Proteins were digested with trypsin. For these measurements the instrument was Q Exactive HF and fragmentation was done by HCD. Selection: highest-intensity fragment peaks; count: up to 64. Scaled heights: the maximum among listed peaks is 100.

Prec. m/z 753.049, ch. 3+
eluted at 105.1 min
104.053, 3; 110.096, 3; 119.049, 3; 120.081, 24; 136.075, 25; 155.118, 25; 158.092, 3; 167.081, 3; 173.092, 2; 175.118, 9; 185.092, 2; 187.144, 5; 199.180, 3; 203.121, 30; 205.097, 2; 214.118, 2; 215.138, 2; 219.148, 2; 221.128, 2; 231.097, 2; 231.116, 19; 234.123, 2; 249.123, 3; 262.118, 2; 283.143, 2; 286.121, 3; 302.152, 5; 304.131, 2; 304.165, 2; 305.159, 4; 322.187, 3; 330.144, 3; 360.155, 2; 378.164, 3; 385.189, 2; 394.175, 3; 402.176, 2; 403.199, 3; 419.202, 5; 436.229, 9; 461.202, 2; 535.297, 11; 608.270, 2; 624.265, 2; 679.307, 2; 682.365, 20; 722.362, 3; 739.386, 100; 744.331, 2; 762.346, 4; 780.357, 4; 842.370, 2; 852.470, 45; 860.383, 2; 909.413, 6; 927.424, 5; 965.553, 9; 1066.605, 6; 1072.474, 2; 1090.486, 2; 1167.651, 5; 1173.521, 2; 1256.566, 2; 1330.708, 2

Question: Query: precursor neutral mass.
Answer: With 1.00728 as the proton mass, (m/z − 1.00728) × 3 = 2256.125 Da.

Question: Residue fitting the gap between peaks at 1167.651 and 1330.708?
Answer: Subtraction gives 163.057, which matches the residue mass of tyrosine (Y) (163.063).

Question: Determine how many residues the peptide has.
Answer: The peptide is 19 residues long.

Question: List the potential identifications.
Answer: VMATFTEFYTTLLGFVNFR (0.99)

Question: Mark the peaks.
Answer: y1 = 175.118 | y2 = 322.187 | y3 = 436.229 | y4 = 535.297 | y5 = 682.365 | y6 = 739.386 | y7 = 852.470 | y8 = 965.553 | y9 = 1066.605 | y10 = 1167.651 | y11 = 1330.708 | b2 = 231.116 | b3 = 302.152 | b4 = 403.199 | b7 = 780.357 | b8 = 927.424 | b9 = 1090.486 | y1-NH3 = 158.092 | y2-NH3 = 305.159 | y3-NH3 = 419.202 | y6-NH3 = 722.362 | b4-H2O = 385.189 | b7-H2O = 762.346 | b8-H2O = 909.413 | b9-H2O = 1072.474 | b10-H2O = 1173.521 | a2 = 203.121 | internal-AT = 173.092 | internal-TL-CO = 187.144 | internal-GF = 205.097 | internal-VN = 214.118 | internal-TL = 215.138 | internal-TF-CO = 221.128 | internal-TE = 231.097 | internal-NF-CO = 234.123 | internal-TF = 249.123 | internal-NF = 262.118 | internal-MAT-H2O = 286.121 | internal-MAT = 304.131 | internal-GFV = 304.165 | internal-FTE-H2O = 360.155 | internal-FTE = 378.164 | Imm-M = 104.053 | Imm-F = 120.081 | Imm-Y = 136.075

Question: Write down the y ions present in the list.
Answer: y1, y2, y3, y4, y5, y6, y7, y8, y9, y10 and y11.

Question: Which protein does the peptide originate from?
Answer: Pescadillo homolog (Pes1, Q9EQ61), residues 219 to 237.